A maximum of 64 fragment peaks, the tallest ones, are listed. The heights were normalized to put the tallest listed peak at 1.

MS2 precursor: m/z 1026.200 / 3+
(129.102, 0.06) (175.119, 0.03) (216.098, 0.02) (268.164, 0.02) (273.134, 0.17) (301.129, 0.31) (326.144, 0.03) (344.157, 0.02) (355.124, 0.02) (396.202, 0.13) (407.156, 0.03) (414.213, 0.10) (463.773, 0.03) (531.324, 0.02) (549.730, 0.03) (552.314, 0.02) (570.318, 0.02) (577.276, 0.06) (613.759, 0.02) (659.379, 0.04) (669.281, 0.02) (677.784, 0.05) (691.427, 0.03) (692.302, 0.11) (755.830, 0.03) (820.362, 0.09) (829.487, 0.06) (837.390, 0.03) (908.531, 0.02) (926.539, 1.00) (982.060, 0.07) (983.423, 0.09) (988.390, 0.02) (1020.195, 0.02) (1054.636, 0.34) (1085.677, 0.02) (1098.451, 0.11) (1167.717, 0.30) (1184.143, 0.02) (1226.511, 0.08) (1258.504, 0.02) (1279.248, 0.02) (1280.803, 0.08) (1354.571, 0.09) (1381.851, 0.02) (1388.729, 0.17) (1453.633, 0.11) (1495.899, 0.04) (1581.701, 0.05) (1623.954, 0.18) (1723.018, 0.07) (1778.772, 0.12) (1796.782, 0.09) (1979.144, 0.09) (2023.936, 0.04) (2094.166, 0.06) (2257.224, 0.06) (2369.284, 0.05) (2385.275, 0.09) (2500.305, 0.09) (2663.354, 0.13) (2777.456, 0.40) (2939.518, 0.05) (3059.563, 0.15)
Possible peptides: {"HYLYDQYDQQVGANTIIKPGLQASVVR": "near certain, 99%"}
Calculated monoisotopic mass: 3075.5778 Da; Cleavages seen: 22 of 26; Protein: Phosphoribosylformylglycinamidine synthase subunit PurL (purL, P65900); Location: 419-445; Species: Staphylococcus aureus; Measured neutral mass: 3075.578 Da; Residues whose order the peaks leave open: G20-L21, A23-V26
Annotated peaks:
| m/z | ion |
|---|---|
| 175.119 | y1 +R |
| 531.324 | y5 |
| 659.379 | y6 +Q |
| 829.487 | y8 +GL |
| 926.539 | y9 +P |
| 463.773 | y9(2+) |
| 1054.636 | y10 +K |
| 1167.717 | y11 +I |
| 1280.803 | y12 +I |
| 1381.851 | y13 +T |
| 691.427 | y13(2+) |
| 1495.899 | y14 +N |
| 1623.954 | y16 +GA |
| 1723.018 | y17 +V |
| 1979.144 | y19 +QQ |
| 2094.166 | y20 +D |
| 2257.224 | y21 +Y |
| 2385.275 | y22 +Q |
| 2500.305 | y23 +D |
| 2663.354 | y24 +Y |
| 1388.729 | y25(2+) +L |
| 2939.518 | y26 +Y |
| 301.129 | b2 +HY |
| 414.213 | b3 +L |
| 577.276 | b4 +Y |
| 692.302 | b5 +D |
| 820.362 | b6 +Q |
| 983.423 | b7 +Y |
| 1098.451 | b8 +D |
| 549.730 | b8(2+) |
| 1226.511 | b9 +Q |
| 613.759 | b9(2+) |
| 1354.571 | b10 +Q |
| 677.784 | b10(2+) |
| 1453.633 | b11 +V |
| 755.830 | b12(2+) +G |
| 1581.701 | b13 +A |
| 1796.782 | b15 +NT |
| 908.531 | y9-H2O |
| 1184.143 | y22-H2O(2+) |
| 396.202 | b3-H2O |
| 669.281 | b10-NH3(2+) |
| 1778.772 | b15-H2O |
| 273.134 | a2 |
| 1020.195 | precursor-H2O(3+) |
| 216.098 | internal NT |
| 268.164 | internal PGL |
| 344.157 | internal GANT |
| 407.156 | internal YDQ |

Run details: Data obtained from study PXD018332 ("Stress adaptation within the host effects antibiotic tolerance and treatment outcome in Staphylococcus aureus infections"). Sample origin: Staphylococcus aureus. Conditions of this sample: extract: insoluble protein fraction, trypsin digest. Proteolysis was carried out with trypsin. Data were collected on Q Exactive.